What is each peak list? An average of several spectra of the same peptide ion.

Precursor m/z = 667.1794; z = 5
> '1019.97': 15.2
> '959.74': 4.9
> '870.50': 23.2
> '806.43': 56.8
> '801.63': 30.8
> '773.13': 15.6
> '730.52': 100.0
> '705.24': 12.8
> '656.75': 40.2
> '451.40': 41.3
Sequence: [iTRAQ8plex]-TAIGVLGDLADTLGSHVGGLIQQSVSSK[iTRAQ8plex] [60%]
Ion assignments:
730.52: y19³⁺
806.43: y21³⁺
451.40: y1
801.63: b14²⁺
773.13: b13²⁺
1019.97: b19²⁺

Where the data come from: In terms of species, the sample is from Arabidopsis thaliana. Fragmentation | CID. Expect fragment mass errors of up to 0.5 m/z.